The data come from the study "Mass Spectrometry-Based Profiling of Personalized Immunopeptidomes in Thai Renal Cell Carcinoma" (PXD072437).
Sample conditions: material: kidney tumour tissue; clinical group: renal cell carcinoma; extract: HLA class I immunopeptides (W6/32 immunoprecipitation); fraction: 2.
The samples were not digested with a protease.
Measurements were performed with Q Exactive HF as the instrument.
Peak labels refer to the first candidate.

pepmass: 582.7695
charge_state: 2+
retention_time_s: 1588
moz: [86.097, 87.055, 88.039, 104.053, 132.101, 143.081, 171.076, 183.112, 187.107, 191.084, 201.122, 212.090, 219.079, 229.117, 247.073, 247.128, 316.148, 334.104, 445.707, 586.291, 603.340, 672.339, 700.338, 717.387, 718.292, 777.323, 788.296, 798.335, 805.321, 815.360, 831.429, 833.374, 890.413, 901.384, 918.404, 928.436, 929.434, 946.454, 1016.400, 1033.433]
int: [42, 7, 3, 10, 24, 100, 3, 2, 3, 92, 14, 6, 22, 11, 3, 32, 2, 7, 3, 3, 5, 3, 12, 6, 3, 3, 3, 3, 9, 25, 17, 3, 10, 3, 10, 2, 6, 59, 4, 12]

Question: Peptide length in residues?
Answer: 10 amino acid residues.

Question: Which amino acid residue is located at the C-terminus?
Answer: Leucine or isoleucine, symbol L/I.

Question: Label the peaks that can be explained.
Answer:
132.10	y1 +L
247.13	y2 +D
603.34	y5 +RSL
717.39	y6 +N
831.43	y7 +N
946.45	y8 +D
219.08	b2 +SM
334.10	b3 +D
718.29	b6 +NNR
805.32	b7 +S
918.40	b8 +L
1033.43	b9 +D
229.12	y2-H2O
928.44	y8-H2O
929.43	y8-NH3
788.30	b7-NH3
901.38	b8-NH3
1016.40	b9-NH3
191.08	a2
777.32	a7
890.41	a8
183.11	int(SL-H2O)
201.12	int(SL)
247.07	int(MD)
316.15	int(SLD)
86.10	imm L/I
87.06	imm N
88.04	imm D
104.05	imm M

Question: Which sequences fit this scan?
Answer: SMDNNRSLDL (confidence 99%)

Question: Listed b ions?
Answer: b2, b3, b6, b7, b8 and b9.